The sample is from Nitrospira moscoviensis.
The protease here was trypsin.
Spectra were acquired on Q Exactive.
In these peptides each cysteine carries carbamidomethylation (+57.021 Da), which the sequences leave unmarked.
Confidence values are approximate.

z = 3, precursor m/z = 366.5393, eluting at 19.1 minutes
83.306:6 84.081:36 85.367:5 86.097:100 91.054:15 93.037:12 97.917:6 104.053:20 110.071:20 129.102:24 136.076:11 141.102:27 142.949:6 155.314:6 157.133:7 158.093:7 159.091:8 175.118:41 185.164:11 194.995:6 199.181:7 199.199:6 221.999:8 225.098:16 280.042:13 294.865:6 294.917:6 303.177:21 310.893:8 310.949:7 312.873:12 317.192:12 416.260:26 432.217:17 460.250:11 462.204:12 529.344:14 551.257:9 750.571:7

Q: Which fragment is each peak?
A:
- 175.12: y1
- 303.18: y2
- 416.26: y3
- 529.34: y4
- 225.10: b2
- 158.09: y1-NH3
- 551.26: b6-H2O
- 86.10: immonium L/I
- 110.07: immonium H

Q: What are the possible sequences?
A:
1) HSATTALLQR (0.99)

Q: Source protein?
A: UvrABC system protein B (uvrB, A0A0K2GG86), residues 123 to 132.

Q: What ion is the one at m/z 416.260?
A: The annotation at m/z 416.260 is y3, which stands for the last 3 residues (LQR), charge 1+.

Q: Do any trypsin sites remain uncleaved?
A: No.

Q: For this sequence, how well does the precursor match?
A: The theoretical m/z is 366.5402, which gives an error of -2.6 ppm.